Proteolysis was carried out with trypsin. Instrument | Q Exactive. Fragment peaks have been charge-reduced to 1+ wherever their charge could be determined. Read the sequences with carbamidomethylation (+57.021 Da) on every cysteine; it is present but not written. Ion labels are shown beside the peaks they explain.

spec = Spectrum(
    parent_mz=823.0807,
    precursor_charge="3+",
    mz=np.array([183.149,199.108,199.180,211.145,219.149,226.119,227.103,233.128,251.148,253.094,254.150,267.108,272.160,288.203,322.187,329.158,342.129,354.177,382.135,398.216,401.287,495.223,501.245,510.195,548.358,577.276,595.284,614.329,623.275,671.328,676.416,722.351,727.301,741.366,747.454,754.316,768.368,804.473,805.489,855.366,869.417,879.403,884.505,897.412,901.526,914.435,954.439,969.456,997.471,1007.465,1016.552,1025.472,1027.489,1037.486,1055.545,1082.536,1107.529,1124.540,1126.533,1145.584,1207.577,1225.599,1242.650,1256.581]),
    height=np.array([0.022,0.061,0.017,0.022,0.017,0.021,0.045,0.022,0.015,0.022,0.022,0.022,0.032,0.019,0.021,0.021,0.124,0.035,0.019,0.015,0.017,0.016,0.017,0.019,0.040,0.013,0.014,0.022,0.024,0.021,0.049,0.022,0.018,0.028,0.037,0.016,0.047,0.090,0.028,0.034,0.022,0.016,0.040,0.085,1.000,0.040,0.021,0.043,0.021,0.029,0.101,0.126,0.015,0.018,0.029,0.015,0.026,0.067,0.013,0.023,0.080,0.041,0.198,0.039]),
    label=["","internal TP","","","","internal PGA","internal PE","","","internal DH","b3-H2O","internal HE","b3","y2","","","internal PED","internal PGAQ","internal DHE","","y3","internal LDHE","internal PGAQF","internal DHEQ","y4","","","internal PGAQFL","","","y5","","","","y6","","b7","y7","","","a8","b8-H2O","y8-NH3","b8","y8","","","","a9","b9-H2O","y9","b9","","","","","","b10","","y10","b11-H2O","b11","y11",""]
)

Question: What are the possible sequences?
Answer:
1) GLTMLDHEQVTPEDPGAQFLIR | near certain

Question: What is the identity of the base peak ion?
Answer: m/z 901.526 is assigned as y8, that is, the last 8 residues (PGAQFLIR), charge 1+.

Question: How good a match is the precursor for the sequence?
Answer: Using the theoretical m/z of 823.0810, one obtains an error of -0.4 ppm.

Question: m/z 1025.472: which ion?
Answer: The m/z 1025.472 peak is b9, meaning the first 9 residues (GLTMLDHEQ), charge 1+.

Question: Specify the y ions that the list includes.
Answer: y2, y3, y4, y5, y6, y7, y8, y9, y10 and y11.